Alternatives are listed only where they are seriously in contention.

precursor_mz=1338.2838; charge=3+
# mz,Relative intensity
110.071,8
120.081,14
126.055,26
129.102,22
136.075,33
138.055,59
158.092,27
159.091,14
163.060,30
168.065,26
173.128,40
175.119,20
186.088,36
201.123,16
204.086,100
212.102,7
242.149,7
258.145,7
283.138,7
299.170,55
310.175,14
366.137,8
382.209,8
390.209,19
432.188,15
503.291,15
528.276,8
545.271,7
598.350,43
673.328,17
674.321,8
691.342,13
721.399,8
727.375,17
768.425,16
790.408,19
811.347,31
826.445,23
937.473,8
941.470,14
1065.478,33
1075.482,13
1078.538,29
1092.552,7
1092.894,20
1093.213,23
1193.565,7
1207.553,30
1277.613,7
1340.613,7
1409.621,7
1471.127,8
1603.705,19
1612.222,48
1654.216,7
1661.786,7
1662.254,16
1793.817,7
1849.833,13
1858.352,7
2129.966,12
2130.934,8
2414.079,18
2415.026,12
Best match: NAIQTYVPWNFHEPWPGQYQFSEDHDVEYFLR (good)
Chemical formula: C189H250N46O53
Calculated mass: 4011.8281 Da
Mass error: +0.4 ppm
Share of listed intensity explained: 43%
Bonds covered: 14 of 31
Protein match: Beta-galactosidase (GLB1, P16278)
Organism: Homo sapiens
Measured neutral mass: 4011.830 Da
Peak annotations: H immonium = 110.071, F immonium = 120.081, Y immonium = 136.075, a2 = 158.092, W immonium = 159.091, y1 = 175.119, b2 = 186.088, internal-IQ = 242.149, internal-PGQ = 283.138, b3 = 299.170, b5 = 528.276, b6-H2O = 673.328, b6-NH3 = 674.321, b6 = 691.342, y5 = 727.375, b7 = 790.408, internal-PWNFHE = 811.347, y6 = 826.445, y7 = 941.470, y17++ = 1065.478, y8 = 1078.538, y9 = 1193.565, y11 = 1409.621, y25-NH3++ = 1603.705, y25++ = 1612.222, y28++ = 1793.817, y17 = 2129.966

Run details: The sample under study is from Homo sapiens. MS/MS fragmentation: HCD.